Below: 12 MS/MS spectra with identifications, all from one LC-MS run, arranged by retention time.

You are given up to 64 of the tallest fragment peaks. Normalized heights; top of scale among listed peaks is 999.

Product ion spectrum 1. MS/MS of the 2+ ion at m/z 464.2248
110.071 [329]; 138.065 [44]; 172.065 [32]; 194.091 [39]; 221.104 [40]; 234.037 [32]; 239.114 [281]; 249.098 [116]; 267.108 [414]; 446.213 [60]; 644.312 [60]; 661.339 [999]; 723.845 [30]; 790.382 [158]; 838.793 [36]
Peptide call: HEPFQNR, fairly high
Monoisotopic mass: 926.4359 Da | Bonds covered: 2 of 6 | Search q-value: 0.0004 | Observed mass: 926.435 Da | Residues the ladder does not order: P3-R7
Marked peaks: 110.07 (H immonium) | 239.11 (a2) | 249.10 (b2-H2O) | 267.11 (b2) | 644.31 (y5-NH3) | 661.34 (y5) | 790.38 (y6)

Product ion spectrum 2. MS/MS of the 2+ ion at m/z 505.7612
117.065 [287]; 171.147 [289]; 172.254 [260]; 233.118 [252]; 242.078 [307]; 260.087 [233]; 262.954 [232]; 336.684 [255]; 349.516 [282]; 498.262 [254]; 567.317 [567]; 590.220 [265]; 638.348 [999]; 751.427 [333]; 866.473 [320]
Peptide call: GSDLAGYTVK, fairly high
Monoisotopic mass: 1009.5080 Da | Bonds covered: 4 of 9 | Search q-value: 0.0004 | Observed mass: 1009.508 Da | Residues the ladder does not order: G1-S2, G6-K10
Marked peaks: 117.07 (a2) | 242.08 (b3-H2O) | 260.09 (b3) | 567.32 (y5) | 638.35 (y6) | 751.43 (y7) | 866.47 (y8)

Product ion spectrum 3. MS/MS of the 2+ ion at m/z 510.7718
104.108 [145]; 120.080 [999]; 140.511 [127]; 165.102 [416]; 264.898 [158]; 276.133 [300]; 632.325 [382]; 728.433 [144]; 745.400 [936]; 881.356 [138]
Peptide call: FQLGEGIEK, fairly high
Monoisotopic mass: 1019.5288 Da | Bonds covered: 3 of 8 | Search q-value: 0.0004 | Observed mass: 1019.529 Da | Residues the ladder does not order: F1-Q2, G4-I7, E8-K9
Marked peaks: 120.08 (F immonium) | 276.13 (b2) | 632.33 (y6) | 745.40 (b7)

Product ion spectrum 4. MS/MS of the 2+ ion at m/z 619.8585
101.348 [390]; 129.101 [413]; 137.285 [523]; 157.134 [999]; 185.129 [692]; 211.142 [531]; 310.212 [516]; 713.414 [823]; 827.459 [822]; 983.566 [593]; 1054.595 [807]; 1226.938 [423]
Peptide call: ALAGVNPAEVVAK, fairly high
Monoisotopic mass: 1237.7030 Da | Bonds covered: 4 of 12 | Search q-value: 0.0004 | Observed mass: 1237.702 Da | Residues the ladder does not order: A1-L2, G4-V5, P7-K13
Marked peaks: 129.10 (y1-H2O) | 157.13 (a2) | 185.13 (b2) | 713.41 (y7) | 827.46 (y8) | 983.57 (y10) | 1054.60 (y11)

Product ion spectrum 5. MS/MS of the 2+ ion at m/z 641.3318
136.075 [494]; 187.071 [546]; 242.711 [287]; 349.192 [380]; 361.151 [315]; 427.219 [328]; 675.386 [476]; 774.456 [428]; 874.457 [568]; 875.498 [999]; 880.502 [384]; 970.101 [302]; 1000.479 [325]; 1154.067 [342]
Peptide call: ADGYTVNLVAMK, fairly high
Monoisotopic mass: 1280.6435 Da | Bonds covered: 5 of 11 | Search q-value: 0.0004 | Observed mass: 1280.649 Da | Residues the ladder does not order: A1-D2, G3-Y4, N7-V9, A10-K12
Marked peaks: 136.08 (Y immonium) | 187.07 (b2) | 349.19 (y3) | 675.39 (y6) | 774.46 (y7) | 875.50 (y8)

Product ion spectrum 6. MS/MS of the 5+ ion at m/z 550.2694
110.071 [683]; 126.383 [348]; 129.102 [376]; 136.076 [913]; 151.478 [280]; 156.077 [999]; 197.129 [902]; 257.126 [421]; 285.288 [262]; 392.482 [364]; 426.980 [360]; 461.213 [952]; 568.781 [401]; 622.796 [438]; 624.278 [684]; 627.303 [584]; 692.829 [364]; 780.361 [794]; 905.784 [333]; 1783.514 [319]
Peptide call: ELDEAHILPHGGDQVNNKGVYGFTH, fairly high
Monoisotopic mass: 2746.3099 Da | Bonds covered: 7 of 24 | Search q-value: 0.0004 | Observed mass: 2746.311 Da | Residues the ladder does not order: E1-D13, Q14-V15, N16-K18, G19-V20, G22-F23
Marked peaks: 110.07 (H immonium) | 136.08 (Y immonium) | 156.08 (y1) | 257.13 (y2) | 461.21 (y4) | 568.78 (y10^2+) | 624.28 (y5) | 692.83 (b13^2+) | 780.36 (y7)

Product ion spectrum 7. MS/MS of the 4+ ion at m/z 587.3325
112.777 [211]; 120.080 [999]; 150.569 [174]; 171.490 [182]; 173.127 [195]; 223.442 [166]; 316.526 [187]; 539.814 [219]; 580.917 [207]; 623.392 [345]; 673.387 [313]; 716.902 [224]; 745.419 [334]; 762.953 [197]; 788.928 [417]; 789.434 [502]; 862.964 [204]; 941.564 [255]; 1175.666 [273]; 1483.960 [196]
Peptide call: GQKLPVFSGSGLPHAQLAAQIAR, fairly high
Monoisotopic mass: 2345.2968 Da | Bonds covered: 8 of 22 | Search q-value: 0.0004 | Observed mass: 2345.301 Da | Residues the ladder does not order: G1-V6, G11-L12, A15-R23
Marked peaks: 120.08 (F immonium) | 539.81 (y10^2+) | 623.39 (b6) | 673.39 (y13^2+) | 716.90 (y14^2+) | 745.42 (y15^2+) | 788.93 (y16^2+) | 789.43 (y16^2+ isotope) | 941.56 (y9) | 1175.67 (y11)

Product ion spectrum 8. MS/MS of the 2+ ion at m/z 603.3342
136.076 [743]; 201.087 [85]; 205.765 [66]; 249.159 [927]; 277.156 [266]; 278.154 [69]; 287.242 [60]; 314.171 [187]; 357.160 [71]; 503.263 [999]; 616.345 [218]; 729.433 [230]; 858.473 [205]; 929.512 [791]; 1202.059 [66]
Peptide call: YLAELLPMQK, high
Monoisotopic mass: 1204.6526 Da | Bonds covered: 5 of 9 | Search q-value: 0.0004 | Observed mass: 1204.654 Da | Residues the ladder does not order: Y1-L2, P7-K10
Marked peaks: 136.08 (Y immonium) | 201.09 (int. AE) | 249.16 (a2) | 277.16 (b2) | 314.17 (int. LAE) | 357.16 (int. PMQ) | 503.26 (y4) | 616.35 (y5) | 729.43 (y6) | 858.47 (y7) | 929.51 (y8)

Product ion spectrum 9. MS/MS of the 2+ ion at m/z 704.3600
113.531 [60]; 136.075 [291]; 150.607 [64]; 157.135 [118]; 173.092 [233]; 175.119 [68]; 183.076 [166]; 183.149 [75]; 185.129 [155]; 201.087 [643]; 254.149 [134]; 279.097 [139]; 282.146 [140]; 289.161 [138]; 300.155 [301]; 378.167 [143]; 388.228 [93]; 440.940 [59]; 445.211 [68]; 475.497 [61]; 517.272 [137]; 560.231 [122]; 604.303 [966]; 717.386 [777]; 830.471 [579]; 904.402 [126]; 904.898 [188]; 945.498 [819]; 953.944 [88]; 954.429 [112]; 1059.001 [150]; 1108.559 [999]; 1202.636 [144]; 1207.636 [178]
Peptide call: EAVYDLLSEVNR, high
Monoisotopic mass: 1406.7042 Da | Bonds covered: 10 of 11 | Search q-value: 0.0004 | Observed mass: 1406.705 Da | Residues the ladder does not order: E1-A2
Marked peaks: 136.08 (Y immonium) | 173.09 (a2) | 175.12 (y1) | 183.08 (b2-H2O) | 201.09 (b2) | 279.10 (int. YD) | 282.15 (b3-H2O) | 289.16 (y2) | 300.16 (b3) | 378.17 (int. VYD) | 388.23 (y3) | 445.21 (b4-H2O) | 517.27 (y4) | 560.23 (b5-H2O) | 604.30 (y5) | 717.39 (y6) | 830.47 (y7) | 945.50 (y8) | 1108.56 (y9) | 1207.64 (y10)

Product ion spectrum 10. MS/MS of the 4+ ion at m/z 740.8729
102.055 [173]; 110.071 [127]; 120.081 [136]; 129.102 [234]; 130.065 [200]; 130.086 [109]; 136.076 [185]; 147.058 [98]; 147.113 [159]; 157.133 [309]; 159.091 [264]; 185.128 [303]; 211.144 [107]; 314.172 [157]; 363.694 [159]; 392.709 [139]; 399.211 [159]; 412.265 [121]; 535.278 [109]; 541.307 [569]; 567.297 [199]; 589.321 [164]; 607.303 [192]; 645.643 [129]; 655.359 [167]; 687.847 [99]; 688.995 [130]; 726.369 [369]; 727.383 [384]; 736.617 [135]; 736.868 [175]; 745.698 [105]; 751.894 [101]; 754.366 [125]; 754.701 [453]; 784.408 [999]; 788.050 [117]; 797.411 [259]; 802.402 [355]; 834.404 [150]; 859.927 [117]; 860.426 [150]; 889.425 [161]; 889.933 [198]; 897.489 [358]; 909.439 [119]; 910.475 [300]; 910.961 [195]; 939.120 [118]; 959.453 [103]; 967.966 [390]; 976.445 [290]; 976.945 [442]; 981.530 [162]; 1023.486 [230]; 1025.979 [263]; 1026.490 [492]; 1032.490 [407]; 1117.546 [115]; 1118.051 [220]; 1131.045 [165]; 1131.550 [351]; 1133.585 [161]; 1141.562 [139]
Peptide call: RIAAEWGLEDTDTKETYALAHELAEK, high
Monoisotopic mass: 2959.4563 Da | Bonds covered: 18 of 25 | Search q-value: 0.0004 | Observed mass: 2959.462 Da | Residues the ladder does not order: R1-A4, E15-Y17, L23-E25
Marked peaks: 102.06 (E immonium) | 110.07 (H immonium) | 129.10 (y1-H2O) | 130.09 (y1-NH3) | 136.08 (Y immonium) | 147.11 (y1) | 157.13 (int. IA-CO) | 159.09 (W immonium) | 185.13 (int. IA) | 314.17 (int. ELA) | 363.69 (y6^2+) | 392.71 (b7^2+) | 399.21 (y7^2+) | 412.27 (b4) | 535.28 (y14^3+) | 541.31 (b5) | 589.32 (y5) | 607.30 (y16^3+) | 645.64 (y17^3+) | 687.85 (y12^2+) | 726.37 (y6) | 727.38 (b6) | 736.62 (parent-NH3^4+) | 736.87 (parent-NH3^4+ isotope) | 745.70 (b20^3+) | 751.89 (y13^2+) | 784.41 (b7) | 797.41 (y7) | 834.40 (b22^3+) | 859.93 (y15^2+) | 860.43 (y15^2+ isotope) | 897.49 (b8) | 959.45 (y17-NH3^2+) | 967.97 (y17^2+) | 981.53 (y9) | 1023.49 (y18-H2O^2+) | 1025.98 (b18^2+) | 1026.49 (b18^2+ isotope) | 1032.49 (y18^2+) | 1117.55 (y20^2+) | 1118.05 (b20^2+) | 1141.56 (b10)

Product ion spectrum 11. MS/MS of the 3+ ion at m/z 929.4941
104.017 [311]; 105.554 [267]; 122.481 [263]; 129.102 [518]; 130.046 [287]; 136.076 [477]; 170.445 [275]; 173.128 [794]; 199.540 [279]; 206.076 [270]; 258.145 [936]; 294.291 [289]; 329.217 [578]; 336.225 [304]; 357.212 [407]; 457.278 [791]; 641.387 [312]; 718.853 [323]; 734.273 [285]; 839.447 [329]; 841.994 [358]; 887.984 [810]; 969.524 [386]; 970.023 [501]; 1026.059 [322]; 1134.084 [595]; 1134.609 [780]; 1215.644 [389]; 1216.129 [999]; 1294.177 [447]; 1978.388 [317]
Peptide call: SLGVYSEIYPHDITKAELEALPNVK, fairly high
Monoisotopic mass: 2785.4538 Da | Bonds covered: 9 of 24 | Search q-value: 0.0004 | Observed mass: 2785.460 Da | Residues the ladder does not order: S1-G3, S6-E7, H11-E19, A20-L21, P22-K25
Marked peaks: 129.10 (y1-H2O) | 136.08 (Y immonium) | 173.13 (a2) | 258.15 (b3) | 329.22 (a4) | 357.21 (b4) | 457.28 (y4) | 641.39 (y6) | 839.45 (y15^2+) | 887.98 (y16^2+) | 969.52 (y17^2+) | 970.02 (y17^2+ isotope) | 1026.06 (y18^2+) | 1134.08 (y20^2+) | 1215.64 (y21^2+)

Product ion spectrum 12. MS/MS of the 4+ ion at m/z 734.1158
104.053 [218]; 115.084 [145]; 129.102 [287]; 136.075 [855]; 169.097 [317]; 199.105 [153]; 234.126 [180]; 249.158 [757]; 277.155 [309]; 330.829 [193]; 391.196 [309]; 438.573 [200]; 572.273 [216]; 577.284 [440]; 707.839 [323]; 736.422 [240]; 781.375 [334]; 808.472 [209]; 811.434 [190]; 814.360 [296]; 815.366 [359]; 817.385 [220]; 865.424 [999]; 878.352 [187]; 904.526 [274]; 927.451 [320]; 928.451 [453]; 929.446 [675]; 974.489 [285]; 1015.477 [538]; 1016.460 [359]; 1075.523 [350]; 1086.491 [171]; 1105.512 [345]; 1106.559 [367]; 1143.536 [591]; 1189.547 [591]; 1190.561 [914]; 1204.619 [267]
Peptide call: KVPDTNGVYMVPAFTGLGAPHWDAYAR, fairly high
Monoisotopic mass: 2932.4330 Da | Bonds covered: 8 of 26 | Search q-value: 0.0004 | Observed mass: 2932.434 Da | Residues the ladder does not order: K1-V8, M10-V11, P12-F14, T15-L17, P20-H21, W22-R27
Marked peaks: 104.05 (M immonium) | 136.08 (Y immonium) | 572.27 (y10^2+) | 577.28 (y16^3+) | 707.84 (y13^2+) | 781.38 (y6) | 811.43 (b8) | 865.42 (y16^2+) | 974.49 (b9) | 1015.48 (y8) | 1086.49 (y9) | 1143.54 (y10) | 1204.62 (b11)

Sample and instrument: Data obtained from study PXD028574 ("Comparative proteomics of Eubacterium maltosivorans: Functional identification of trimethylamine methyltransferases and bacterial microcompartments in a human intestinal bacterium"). The sample material stems from Eubacterium maltosivorans. Eubacterium maltosivorans, a human gut bacterium, was grown on different quaternary amines (carnitine, choline, betaine) and a further condition to identify proteins such as trimethylamine methyltransferases and bacterial microcompartment proteins involved in their degradation. Each condition was done in two biological replicates and analysed by shotgun proteomics. Sample details: material: cells; medium: basal medium with 2.5 g/L peptone and 2.5 g/L yeast extract; treatment: betaine; dose: 20 mM; time: late exponential phase. The digesting enzyme was trypsin. Instrument: Orbitrap Exploris 480, HCD.